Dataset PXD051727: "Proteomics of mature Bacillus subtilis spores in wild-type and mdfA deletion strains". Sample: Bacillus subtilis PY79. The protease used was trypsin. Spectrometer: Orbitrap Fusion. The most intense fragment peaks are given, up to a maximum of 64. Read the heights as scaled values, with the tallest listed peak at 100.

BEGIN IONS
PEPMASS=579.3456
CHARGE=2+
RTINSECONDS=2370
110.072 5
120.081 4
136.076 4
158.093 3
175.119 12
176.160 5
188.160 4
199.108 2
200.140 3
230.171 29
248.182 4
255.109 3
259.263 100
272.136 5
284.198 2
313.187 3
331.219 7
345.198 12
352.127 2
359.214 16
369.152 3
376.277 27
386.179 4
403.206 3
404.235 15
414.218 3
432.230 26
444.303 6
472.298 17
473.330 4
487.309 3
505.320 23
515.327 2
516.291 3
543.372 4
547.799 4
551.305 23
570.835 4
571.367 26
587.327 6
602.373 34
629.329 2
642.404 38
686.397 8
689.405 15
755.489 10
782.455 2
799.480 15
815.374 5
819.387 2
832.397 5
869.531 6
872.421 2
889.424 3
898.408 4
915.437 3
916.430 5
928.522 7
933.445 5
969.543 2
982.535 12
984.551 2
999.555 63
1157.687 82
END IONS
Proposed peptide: [TMT6plex]-ELVAINNR
Probability: 0.99
Monoisotopic mass: 1156.6767 Da
Precursor mass error: -0.1 ppm
Matched intensity: 40%
Protein's organism: Bacillus subtilis
Neutral mass: 1156.677 Da
Labelled peaks:
y1-NH3	158.093
y1	175.119
intact tag	230.171
y2-NH3	272.136
LVA internal	284.198
a1	331.219
b1	359.214
y3-NH3	386.179
y3	403.206
a2	444.303
b2	472.298
y4	516.291
a3	543.372
prec-NH3++	570.835
b3	571.367
y5	587.327
b4	642.404
y6	686.397
b5	755.489
y7-NH3	782.455
y7	799.480
b6	869.531
prec	1157.687